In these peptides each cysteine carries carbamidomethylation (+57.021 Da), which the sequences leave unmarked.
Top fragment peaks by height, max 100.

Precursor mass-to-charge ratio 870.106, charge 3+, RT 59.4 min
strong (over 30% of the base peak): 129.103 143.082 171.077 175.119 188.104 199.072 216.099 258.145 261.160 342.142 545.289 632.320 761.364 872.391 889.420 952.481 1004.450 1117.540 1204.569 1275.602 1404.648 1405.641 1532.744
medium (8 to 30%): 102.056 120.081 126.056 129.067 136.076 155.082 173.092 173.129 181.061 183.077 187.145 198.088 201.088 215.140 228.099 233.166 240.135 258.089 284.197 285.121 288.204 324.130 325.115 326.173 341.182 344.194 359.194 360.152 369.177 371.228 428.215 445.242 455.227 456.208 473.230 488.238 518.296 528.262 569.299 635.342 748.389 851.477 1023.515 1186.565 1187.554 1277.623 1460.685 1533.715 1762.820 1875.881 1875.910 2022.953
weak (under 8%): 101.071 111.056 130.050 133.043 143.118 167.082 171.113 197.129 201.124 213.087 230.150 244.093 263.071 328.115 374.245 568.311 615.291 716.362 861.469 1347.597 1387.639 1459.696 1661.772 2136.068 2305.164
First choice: NTSGILFLTEKEASLDQESPCIR
Est. probability: 99%
Mods: only the fixed ones
Monoisotopic mass: 2607.2850 Da
Explained intensity: 74%
Bond coverage: 18 of 22
Protein match: Ion-translocating oxidoreductase complex subunit C (rnfC, A0A0B7GX01)
Position in protein: 354-376
Stretches of unproven order: N1-T2, S3-G4, L6-F7, P20-C21
Fragment assignments:
m/z 101.071: imm Q
m/z 102.056: imm E
m/z 120.081: imm F
m/z 133.043: imm C(cam)
m/z 143.118: GI-CO internal
m/z 171.113: GI internal
m/z 173.092: EA-CO internal
m/z 173.129: SL-CO internal
m/z 175.119: y_1
m/z 183.077: EA-H2O internal
m/z 187.145: LT-CO internal
m/z 188.104: a_2
m/z 197.129: LT-H2O internal
m/z 198.088: b_2-H2O
m/z 199.072: b_2-NH3
m/z 201.088: EA internal
m/z 201.124: SL internal
m/z 215.140: LT internal
m/z 216.099: b_2
m/z 230.150: EK-CO internal
m/z 233.166: LF-CO internal
m/z 240.135: EK-H2O internal
m/z 244.093: DQ internal
m/z 258.089: PC internal
m/z 258.145: EK internal
m/z 261.160: LF internal
m/z 284.197: GIL internal
m/z 285.121: b_3-H2O
m/z 288.204: y_2
m/z 341.182: TEK-H2O internal
m/z 342.142: b_4-H2O
m/z 359.194: TEK internal
m/z 360.152: b_4
m/z 371.228: SGIL internal
m/z 374.245: ILF internal
m/z 455.227: b_5-H2O
m/z 456.208: b_5-NH3
m/z 488.238: TEKE internal
m/z 528.262: y_4-NH3
m/z 545.289: y_4
m/z 568.311: b_6-H2O
m/z 569.299: b_6-NH3
m/z 615.291: y_5-NH3
m/z 632.320: y_5
m/z 716.362: b_7-NH3
m/z 761.364: y_6
m/z 872.391: y_7-NH3
m/z 889.420: y_7
m/z 1004.450: y_8
m/z 1023.515: b_19-H2O^2
m/z 1117.540: y_9
m/z 1186.565: y_10-H2O
m/z 1204.569: y_10
m/z 1275.602: y_11
m/z 1404.648: y_12
m/z 1405.641: y_12 isotope
m/z 1532.744: y_13
m/z 1661.772: y_14
m/z 1762.820: y_15
m/z 1875.910: y_16
m/z 2136.068: y_18

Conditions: Conditions of this sample: material: cell pellet. Cleaved with trypsin. The measurements were made on Q Exactive.